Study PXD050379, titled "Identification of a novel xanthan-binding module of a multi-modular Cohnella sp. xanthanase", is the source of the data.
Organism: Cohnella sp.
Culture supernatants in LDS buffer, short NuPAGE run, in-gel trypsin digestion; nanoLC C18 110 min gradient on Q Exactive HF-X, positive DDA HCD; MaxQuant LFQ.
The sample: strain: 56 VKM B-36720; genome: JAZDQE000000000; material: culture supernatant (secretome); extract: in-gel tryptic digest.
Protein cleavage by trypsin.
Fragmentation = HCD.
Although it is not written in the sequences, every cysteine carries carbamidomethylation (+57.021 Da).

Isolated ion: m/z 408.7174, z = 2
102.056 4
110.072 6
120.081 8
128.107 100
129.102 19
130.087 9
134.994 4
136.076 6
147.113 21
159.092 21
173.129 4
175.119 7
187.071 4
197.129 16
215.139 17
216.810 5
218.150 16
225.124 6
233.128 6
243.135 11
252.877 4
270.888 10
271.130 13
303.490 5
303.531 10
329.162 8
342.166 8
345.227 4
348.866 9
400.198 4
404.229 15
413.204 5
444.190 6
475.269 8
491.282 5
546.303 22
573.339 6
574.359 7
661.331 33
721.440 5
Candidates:
1) [Acetyl]-DIAAWAK (confidence 85%)
Elemental formula: C38H57N9O11; Theoretical neutral mass: 815.4178 Da; Share of listed intensity explained: 38%; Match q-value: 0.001; Measured neutral mass: 815.420 Da; Stretches of unproven order: D1-I2
Interpreted peaks:
129.102  y1-H2O
130.087  y1-NH3
147.113  y1
159.092  imm W
218.150  y2
243.135  a2
271.130  b2
329.162  int AAW
342.166  b3
400.198  int AAWA
404.229  y3
413.204  b4
475.269  y4
546.303  y5